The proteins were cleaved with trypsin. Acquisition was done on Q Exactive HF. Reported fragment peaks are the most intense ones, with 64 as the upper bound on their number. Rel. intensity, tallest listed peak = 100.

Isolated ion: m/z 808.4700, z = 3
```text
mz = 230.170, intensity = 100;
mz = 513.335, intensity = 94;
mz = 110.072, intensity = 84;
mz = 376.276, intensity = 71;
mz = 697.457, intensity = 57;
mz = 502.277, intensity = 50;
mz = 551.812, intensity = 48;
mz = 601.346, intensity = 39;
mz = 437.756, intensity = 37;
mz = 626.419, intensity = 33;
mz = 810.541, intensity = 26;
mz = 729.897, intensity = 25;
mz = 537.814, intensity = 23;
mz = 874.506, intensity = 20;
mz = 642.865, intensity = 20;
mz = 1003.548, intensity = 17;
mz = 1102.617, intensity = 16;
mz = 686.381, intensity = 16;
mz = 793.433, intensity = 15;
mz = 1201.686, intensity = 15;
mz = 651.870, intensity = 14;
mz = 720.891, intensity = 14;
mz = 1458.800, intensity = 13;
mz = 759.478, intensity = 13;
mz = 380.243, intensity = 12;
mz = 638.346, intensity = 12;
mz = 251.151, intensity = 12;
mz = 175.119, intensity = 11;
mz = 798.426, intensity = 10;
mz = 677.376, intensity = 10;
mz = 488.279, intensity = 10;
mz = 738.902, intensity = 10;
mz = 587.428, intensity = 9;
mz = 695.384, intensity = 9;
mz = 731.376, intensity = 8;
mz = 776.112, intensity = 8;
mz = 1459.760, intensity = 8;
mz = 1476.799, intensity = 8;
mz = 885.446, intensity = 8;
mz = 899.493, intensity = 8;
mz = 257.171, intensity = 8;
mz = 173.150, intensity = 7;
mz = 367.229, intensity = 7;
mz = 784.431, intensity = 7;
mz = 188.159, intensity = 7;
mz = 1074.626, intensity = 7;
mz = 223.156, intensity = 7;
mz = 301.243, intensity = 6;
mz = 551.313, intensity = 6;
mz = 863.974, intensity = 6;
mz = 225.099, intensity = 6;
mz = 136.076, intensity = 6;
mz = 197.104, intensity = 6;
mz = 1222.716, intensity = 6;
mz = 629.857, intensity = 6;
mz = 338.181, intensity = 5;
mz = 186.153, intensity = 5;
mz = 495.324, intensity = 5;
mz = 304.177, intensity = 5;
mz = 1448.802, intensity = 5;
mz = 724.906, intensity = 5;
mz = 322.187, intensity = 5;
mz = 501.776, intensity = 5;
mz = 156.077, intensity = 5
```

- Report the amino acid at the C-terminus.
  Residue: lysine (K).

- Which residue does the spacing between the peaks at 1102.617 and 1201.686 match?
  A gap of 99.069 fits valine (V), residue mass 99.068.

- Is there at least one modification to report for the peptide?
  Yes: a TMT 6/10/11-plex tag on the N-terminus, a TMT 6/10/11-plex tag on K1 and a TMT 6/10/11-plex tag on K16.

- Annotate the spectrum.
  110.072 = immonium H | 197.104 = internal-SH-CO | 223.156 = internal-HL-CO | 225.099 = internal-SH | 230.170 = cleaved tag | 251.151 = internal-HL | 257.171 = y2²⁺ | 322.187 = internal-HLA | 338.181 = internal-SHL | 376.276 = y1 | 380.243 = b3²⁺ | 437.756 = b4²⁺ | 495.324 = y2-H2O | 502.277 = b5²⁺ | 513.335 = y2 | 551.812 = b6²⁺ | 587.428 = b1 | 601.346 = b7²⁺ | 626.419 = y3 | 642.865 = b8-H2O²⁺ | 651.870 = b8²⁺ | 686.381 = b9-H2O²⁺ | 695.384 = b9²⁺ | 697.457 = y4 | 729.897 = b10-H2O²⁺ | 738.902 = b10²⁺ | 759.478 = b3 | 798.426 = b11-H2O²⁺ | 810.541 = y5 | 863.974 = b12²⁺ | 874.506 = b4 | 899.493 = b13²⁺ | 1003.548 = b5 | 1074.626 = a6 | 1102.617 = b6 | 1201.686 = b7 | 1222.716 = y9 | 1448.802 = a10 | 1459.760 = b10-NH3 | 1476.799 = b10

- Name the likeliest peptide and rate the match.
  (tmt)-K(tmt)GDDEVVTSSHLAIHK(tmt) - 0.99

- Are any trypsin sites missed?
  1 in total, after K1.

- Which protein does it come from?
  Titin (Ttn, A2ASS6), residues 20723 to 20738.

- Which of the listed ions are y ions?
  y1, y2, y3, y4, y5 and y9.

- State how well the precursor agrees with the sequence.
  The theoretical value, m/z 808.4669, yields a relative error of +3.8 ppm.